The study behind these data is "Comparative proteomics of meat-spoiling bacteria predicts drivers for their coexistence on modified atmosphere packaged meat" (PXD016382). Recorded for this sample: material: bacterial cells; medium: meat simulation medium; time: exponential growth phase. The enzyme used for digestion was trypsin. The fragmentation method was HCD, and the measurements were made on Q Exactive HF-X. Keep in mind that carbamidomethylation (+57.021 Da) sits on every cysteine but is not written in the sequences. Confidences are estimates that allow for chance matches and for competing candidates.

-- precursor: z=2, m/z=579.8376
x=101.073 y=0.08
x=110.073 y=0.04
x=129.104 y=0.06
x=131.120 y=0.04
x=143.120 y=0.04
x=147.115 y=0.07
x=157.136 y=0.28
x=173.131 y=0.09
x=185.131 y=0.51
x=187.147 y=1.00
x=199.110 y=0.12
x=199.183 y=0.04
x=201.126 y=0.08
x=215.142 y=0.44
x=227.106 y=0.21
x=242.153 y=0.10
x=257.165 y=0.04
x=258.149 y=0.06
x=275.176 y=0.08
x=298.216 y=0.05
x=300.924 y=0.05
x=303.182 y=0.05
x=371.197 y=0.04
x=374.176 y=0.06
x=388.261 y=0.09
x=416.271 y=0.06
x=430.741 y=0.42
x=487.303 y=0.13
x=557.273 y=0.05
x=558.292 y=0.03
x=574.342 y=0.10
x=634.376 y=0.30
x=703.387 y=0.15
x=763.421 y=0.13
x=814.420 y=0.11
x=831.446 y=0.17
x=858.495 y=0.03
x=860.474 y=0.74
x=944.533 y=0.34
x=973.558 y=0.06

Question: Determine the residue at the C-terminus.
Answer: Residue: lysine (K).

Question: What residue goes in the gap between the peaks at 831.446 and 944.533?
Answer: The interval measures 113.087 and matches leucine or isoleucine (L/I), residue mass 113.084.

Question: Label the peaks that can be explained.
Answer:
147.115	y_1
275.176	y_2
388.261	y_3
574.342	y_4
703.387	y_5
831.446	y_6
944.533	y_7
215.142	b_2
129.104	y_1-H2O
257.165	y_2-H2O
258.149	y_2-NH3
814.420	y_6-NH3
187.147	a_2
371.197	internal-LQE
101.073	immonium Q

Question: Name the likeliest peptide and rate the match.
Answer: TLLQEWLQK
Reliability: 99%
Likely co-fragmented peptide: ALLPEFALAGR, 2+, precursor 579.35. Ions: b_2 185.131, b_3 298.216, y_3 303.182, y_5 487.303, y_6 634.376, y_7 763.421, y_8 860.474, y_9 973.558